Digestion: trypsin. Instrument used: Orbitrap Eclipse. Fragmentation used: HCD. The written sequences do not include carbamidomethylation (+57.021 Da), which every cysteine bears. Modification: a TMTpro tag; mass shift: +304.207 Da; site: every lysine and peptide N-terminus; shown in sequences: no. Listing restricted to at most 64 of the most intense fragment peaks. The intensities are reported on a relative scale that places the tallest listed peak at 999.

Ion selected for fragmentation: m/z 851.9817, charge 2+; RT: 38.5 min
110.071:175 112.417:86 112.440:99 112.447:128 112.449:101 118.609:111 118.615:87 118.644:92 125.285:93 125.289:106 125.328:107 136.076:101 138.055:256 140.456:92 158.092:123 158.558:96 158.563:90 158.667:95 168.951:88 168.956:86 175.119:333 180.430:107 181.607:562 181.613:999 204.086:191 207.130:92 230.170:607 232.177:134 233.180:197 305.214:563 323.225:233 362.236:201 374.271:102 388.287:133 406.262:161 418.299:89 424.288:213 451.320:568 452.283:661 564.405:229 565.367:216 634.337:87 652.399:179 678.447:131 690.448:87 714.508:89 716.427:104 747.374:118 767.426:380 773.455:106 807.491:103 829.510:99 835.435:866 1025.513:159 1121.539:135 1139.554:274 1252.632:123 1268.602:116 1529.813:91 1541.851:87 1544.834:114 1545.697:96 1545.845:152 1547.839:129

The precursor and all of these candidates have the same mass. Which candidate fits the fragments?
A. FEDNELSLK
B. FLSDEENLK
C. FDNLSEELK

B
Matched b and y ions: 5 for A, 11 for B and 5 for C.

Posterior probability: 99%
Annotation: {"451.320": "y1", "564.405": "y2", "678.447": "y3", "807.491": "y4", "452.283": "b1", "565.367": "b2", "652.399": "b3", "767.426": "b4", "1025.513": "b6", "1139.554": "b7", "1252.632": "b8", "1121.539": "b7-H2O", "424.288": "a1", "305.214": "whole tag"}